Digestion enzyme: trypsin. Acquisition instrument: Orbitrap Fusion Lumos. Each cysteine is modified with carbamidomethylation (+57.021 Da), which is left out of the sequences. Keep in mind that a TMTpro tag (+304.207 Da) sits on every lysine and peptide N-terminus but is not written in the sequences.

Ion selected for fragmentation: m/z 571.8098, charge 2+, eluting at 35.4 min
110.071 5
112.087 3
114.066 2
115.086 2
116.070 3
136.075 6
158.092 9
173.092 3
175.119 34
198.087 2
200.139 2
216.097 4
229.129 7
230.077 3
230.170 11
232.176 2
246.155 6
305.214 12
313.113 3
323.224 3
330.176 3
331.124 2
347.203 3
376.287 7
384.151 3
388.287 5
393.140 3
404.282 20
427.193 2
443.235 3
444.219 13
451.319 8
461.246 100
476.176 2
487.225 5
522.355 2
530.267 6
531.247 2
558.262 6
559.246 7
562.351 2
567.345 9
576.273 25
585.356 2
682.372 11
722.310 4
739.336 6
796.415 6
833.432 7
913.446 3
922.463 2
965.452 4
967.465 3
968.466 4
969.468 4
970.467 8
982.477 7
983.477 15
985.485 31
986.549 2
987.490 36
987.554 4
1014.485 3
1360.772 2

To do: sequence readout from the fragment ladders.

Precursor m/z 571.8098 at 2+ works out to 1141.605 Da neutral mass.

y ions read from the C-terminal end; the starting point is water plus a proton (19.018):
y1 175.119: +156.101 = R
y2 246.155: +71.036 = A
y3 347.203: +101.048 = T
y4 461.246: +114.043 = N
y5 576.273: +115.027 = a gap consistent with D
y6 739.336: +163.063 = Y
Spacing between the final y ion and MH+: 403.28 = V with the terminal +304.21

b series, N-terminal residue first, counted from a proton (1.007):
b1 404.282: +403.275 = V with the terminal +304.21
b2 567.345: +163.063 = Y
b3 682.372: +115.027 = a gap consistent with D
b4 796.415: +114.043 = N
Delta (MH+ - H2O - last b): 328.19 = a gap of unknown composition

Putting the steps together: VY[gap 115.027]NTAR. This is not a full sequence.

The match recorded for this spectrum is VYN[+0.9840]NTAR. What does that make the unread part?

Gap 115.027 -> N[+0.9840] (115.027)
Calculated mass 1141.605 Da; observed 1141.605 Da.

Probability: 99%
Fragment ions: [(461.246, "y4"), (175.119, "y1"), (576.273, "y5"), (404.282, "b1"), (444.219, "y4-NH3"), (305.214, "whole tag"), (682.372, "b3"), (158.092, "y1-NH3"), (567.345, "b2"), (559.246, "y5-NH3"), (376.287, "a1"), (229.129, "y2-NH3"), (796.415, "b4"), (246.155, "y2"), (136.075, "imm(Y)"), (739.336, "y6"), (558.262, "y5-H2O"), (722.310, "y6-NH3"), (216.097, "internal NT"), (313.113, "internal N[+0.9840]NT-H2O"), (330.176, "y3-NH3"), (347.203, "y3"), (443.235, "y4-H2O"), (112.087, "imm(R-NH3)"), (393.140, "internal YN[+0.9840]N"), (173.092, "internal TA"), (230.077, "internal N[+0.9840]N"), (198.087, "internal NT-H2O"), (331.124, "internal N[+0.9840]NT")]